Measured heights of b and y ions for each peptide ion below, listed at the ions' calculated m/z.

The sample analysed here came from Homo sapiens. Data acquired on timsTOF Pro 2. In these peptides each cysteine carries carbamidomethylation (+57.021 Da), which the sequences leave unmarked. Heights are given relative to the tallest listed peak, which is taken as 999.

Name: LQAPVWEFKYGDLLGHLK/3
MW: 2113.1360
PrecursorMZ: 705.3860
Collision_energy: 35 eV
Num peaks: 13
242.150 787 b2
313.187 777 b3
454.277 787 y4
567.361 504 y5
695.388 605 b6
710.385 676 y12^2
795.472 646 y7
803.425 939 y13^2
852.959 616 y14^2
901.485 797 y15^2
937.004 959 y16^2
1015.557 999 y9
1290.720 575 y11

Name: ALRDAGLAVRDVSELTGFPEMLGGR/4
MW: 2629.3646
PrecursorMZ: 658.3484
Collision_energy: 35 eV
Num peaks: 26
267.147 208 y5^2
289.162 328 y3
380.195 332 y7^2
384.722 413 b8^2
402.246 113 y4
456.257 230 b4
512.307 138 b10^2
527.294 516 b5
533.286 226 y5
569.820 222 b11^2
584.315 148 b6
619.354 268 b12^2
662.329 367 y6
662.870 304 b13^2
697.399 240 b7
727.392 191 b14^2
759.382 999 y7
768.436 282 b8
783.934 145 b15^2
834.457 699 b16^2
862.968 710 b17^2
882.441 208 y16^2
906.450 162 y8
936.502 254 b18^2
963.472 395 y9
1115.070 152 b21^2

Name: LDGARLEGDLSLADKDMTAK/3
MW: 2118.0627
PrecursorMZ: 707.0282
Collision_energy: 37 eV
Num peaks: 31
347.184 488 y6^2
404.697 577 y7^2
450.238 482 y4
464.230 719 b9^2
496.758 636 y9^2
513.278 196 b5
520.772 380 b10^2
540.274 999 y10^2
564.288 464 b11^2
565.265 583 y5
596.816 333 y11^2
620.830 345 b12^2
682.840 54 y13^2
693.360 351 y6
755.405 416 b7
808.387 291 y7
812.426 315 b8
835.423 422 b16^2
879.424 399 y8
900.943 464 b17^2
927.453 357 b9
945.983 559 y18^2
951.467 452 b18^2
992.508 452 y9
1003.497 422 y19^2
1040.537 446 b10
1079.540 232 y10
1127.569 577 b11
1192.624 333 y11
1311.690 363 b13
1426.717 65 b14

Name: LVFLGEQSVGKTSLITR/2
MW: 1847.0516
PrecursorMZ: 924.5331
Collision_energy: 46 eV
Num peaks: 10
360.228 799 b3
473.312 999 b4
530.334 259 b5
787.435 717 b7
875.531 681 y8
1061.631 681 y10
1189.690 599 y11
1318.733 470 y12
1375.754 259 y13
1488.838 705 y14

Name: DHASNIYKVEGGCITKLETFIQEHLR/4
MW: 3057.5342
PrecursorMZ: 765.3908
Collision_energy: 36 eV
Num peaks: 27
253.093 463 b2
277.656 872 y4^2
288.203 300 y2
324.130 572 b3
411.162 545 b4
465.227 772 b8^2
514.762 636 b9^2
522.285 944 y8^2
554.305 481 y4
579.283 999 b10^2
638.289 336 b6
682.363 599 y5
716.320 663 b13^2
757.920 926 y12^2
795.447 200 y6
801.353 490 b7
823.386 863 b15^2
942.516 545 y7
951.499 572 y16^2
1008.496 481 b18^2
1016.020 654 y17^2
1043.563 164 y8
1059.020 917 b19^2
1065.554 509 y18^2
1129.602 681 y19^2
1172.606 354 y9
1189.096 418 b21^2

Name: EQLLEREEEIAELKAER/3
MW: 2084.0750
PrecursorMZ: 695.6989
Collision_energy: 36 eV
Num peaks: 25
258.108 386 b2
371.193 333 b3
375.199 590 y3
408.732 409 y7^2
465.274 596 y8^2
484.277 327 b4
503.294 321 y4
578.778 333 b9^2
594.317 251 y10^2
616.378 567 y5
635.320 298 b10^2
670.838 263 b11^2
736.889 345 y12^2
745.420 315 y6
801.410 473 y13^2
816.457 333 y7
857.952 380 y14^2
914.494 999 y15^2
929.541 666 y8
1058.584 134 y9
1156.548 514 b9
1269.632 333 b10
1340.669 520 b11
1469.712 415 b12
1582.796 257 b13

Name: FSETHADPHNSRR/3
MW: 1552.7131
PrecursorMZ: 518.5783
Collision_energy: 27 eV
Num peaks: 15
235.108 450 b2
335.181 612 y5^2
364.150 399 b3
383.707 872 y6^2
441.220 757 y7^2
465.198 335 b4
476.739 970 y8^2
532.295 347 y4
545.268 473 y9^2
602.257 554 b5
660.314 196 y11^2
673.294 121 b6
703.830 999 y12^2
766.407 289 y6
788.321 364 b7

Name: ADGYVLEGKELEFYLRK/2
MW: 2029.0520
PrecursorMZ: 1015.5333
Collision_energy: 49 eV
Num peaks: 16
244.093 556 b3
407.156 999 b4
506.225 851 b5
579.361 613 y4
619.309 659 b6
726.430 749 y5
748.351 488 b7
805.373 420 b8
855.472 375 y6
933.468 488 b9
968.556 624 y7
1097.599 556 y8
1282.715 897 y10
1304.637 545 b12
1411.758 488 y11
1524.842 125 y12